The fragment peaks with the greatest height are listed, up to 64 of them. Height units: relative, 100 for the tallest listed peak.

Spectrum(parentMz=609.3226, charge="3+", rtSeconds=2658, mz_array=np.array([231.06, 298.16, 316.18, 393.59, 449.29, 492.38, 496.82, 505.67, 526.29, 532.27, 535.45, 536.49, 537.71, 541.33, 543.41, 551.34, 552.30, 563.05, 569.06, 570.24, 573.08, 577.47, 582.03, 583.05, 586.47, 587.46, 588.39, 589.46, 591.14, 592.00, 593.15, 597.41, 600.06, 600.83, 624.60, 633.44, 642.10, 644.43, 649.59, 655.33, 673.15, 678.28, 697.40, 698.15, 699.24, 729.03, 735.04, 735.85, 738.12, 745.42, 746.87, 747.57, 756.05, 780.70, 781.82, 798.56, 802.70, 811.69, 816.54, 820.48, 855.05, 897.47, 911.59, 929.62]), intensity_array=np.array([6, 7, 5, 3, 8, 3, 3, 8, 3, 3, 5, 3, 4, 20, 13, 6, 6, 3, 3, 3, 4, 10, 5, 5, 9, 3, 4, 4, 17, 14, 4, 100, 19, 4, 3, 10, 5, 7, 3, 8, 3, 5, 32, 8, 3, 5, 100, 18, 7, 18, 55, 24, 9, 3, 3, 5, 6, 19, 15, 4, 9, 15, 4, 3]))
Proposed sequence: VSEPLENQLATTPGIEK
Match probability: 0.99
Theoretical neutral mass: 1824.9469 Da
Precursor mass error: -0.5 ppm
Intensity explained: 35%
Backbone bonds with an ion: 8 of 16
Measured neutral mass: 1824.946 Da
Order not fixed by the main ion series: V1-S2, P4-E6, N7-Q8, P13-K17
Peak annotations:
y5	543.41
y6	644.43
y7	745.42
y8	816.54
y9	929.62
y11²⁺	586.47
y14²⁺	756.05
y15²⁺	820.48
b3	316.18
b6	655.33
b8	897.47
b8²⁺	449.29
b9²⁺	505.67
b10²⁺	541.33
y9-H2O	911.59
y11-H2O²⁺	577.47
y14-H2O²⁺	746.87
y15-H2O²⁺	811.69
y16-H2O²⁺	855.05
b3-H2O	298.16
b12-H2O²⁺	633.44

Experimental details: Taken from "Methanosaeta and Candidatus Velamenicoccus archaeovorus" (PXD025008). Protease used: trypsin. Acquired on LTQ Orbitrap Velos with CID. The fragment scans are low resolution (about ±0.5 m/z).